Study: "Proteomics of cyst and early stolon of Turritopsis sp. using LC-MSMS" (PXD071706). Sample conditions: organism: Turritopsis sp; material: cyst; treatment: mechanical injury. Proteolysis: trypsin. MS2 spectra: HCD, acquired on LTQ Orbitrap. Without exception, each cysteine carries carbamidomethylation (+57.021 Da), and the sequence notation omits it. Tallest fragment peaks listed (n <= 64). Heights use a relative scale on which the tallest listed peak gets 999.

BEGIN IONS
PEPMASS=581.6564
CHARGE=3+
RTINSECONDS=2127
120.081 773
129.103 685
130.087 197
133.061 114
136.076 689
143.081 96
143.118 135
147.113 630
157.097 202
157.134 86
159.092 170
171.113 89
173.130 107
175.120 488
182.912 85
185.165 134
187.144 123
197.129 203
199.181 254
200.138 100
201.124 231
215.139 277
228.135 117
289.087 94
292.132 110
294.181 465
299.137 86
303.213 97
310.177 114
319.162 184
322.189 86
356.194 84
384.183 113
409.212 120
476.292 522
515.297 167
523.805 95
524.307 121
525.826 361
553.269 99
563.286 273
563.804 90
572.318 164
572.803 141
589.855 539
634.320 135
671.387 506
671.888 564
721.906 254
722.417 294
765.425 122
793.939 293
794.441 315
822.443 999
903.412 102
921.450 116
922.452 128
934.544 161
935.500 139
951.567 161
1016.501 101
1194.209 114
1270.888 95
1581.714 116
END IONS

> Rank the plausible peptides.
VGGSTYQVPVEVRPVR
Certainty: 99%

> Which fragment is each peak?
y15++ 822.443, imm(Y) 136.076, a2 129.103, y11++ M+1 671.888, y10++ 589.855, y8++ 476.292, y11++ 671.387, y1 175.120, y9++ 525.826, y14++ M+1 794.441, y14++ 793.939, y12++ 721.906, internal VP 197.129, b2 157.097, y8 951.567, y8-NH3 934.544, y13++ 765.425, internal QV 228.135, b5-H2O 384.183, internal YQ 292.132, internal QV-CO 200.138

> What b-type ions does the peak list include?
b2.

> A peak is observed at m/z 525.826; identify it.
You are looking at y9++ at m/z 525.826, which corresponds to the last 9 residues (VPVEVRPVR), charge 2+.

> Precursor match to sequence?
Calculated m/z 581.6564 implies an error of -0.1 ppm.

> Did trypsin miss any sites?
No missed cleavages.